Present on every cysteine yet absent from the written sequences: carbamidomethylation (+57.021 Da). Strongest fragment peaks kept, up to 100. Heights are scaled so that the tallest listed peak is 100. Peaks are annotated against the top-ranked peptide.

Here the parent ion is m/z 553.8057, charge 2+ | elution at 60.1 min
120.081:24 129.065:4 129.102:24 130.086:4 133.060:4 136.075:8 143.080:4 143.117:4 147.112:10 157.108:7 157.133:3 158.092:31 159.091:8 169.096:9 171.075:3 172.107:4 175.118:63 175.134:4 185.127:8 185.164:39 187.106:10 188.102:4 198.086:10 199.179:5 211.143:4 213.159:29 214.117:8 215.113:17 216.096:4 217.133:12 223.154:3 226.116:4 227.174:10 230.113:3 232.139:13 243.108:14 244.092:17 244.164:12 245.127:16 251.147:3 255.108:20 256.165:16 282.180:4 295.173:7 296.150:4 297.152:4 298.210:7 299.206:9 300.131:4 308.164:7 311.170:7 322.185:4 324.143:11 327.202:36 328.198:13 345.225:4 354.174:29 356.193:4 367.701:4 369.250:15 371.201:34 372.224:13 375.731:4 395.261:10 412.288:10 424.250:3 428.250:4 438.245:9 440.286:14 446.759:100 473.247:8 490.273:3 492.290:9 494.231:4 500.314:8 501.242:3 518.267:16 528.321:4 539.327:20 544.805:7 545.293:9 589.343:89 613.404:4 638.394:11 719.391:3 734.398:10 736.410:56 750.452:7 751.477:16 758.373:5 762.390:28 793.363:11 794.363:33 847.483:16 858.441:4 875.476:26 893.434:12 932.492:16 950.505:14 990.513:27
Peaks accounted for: 175.118: y1 +R | 232.139: y2 +G | 345.225: y3 +L | 492.290: y4 +F | 589.343: y5 +P | 295.173: y5^2+ | 736.410: y6 +F | 446.759: y7^2+ +R | 371.201: b3 +VDR | 518.267: b4 +F | 308.164: b5^2+ +P | 762.390: b6 +F | 875.476: b7 +L | 932.492: b8 +G | 157.108: y1-H2O | 158.092: y1-NH3 | 215.113: y2-NH3 | 328.198: y3-NH3 | 990.513: y8-NH3 | 354.174: b3-NH3 | 501.242: b4-NH3 | 858.441: b7-NH3 | 187.106: a2 | 490.273: a4 | 734.398: a6 | 847.483: a7 | 544.805: p-H2O^2+ | 545.293: p-NH3^2+ | 217.133: int FP-CO | 245.127: int FP | 120.081: immonium F
Putative peptide: VDRFPFLGR
Reliability: secure
Also possible: none found
PTMs: none; Chemical formula: C52H79N15O12; Observed mass: 1105.597 Da

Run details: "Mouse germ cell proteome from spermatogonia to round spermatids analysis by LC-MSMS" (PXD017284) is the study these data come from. The sample was sourced from Mus musculus. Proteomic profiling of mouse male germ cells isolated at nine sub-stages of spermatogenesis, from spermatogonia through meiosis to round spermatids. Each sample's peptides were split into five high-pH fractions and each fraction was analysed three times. Peptides were produced with trypsin as the protease. Instrument = Q Exactive HF; fragmentation = HCD.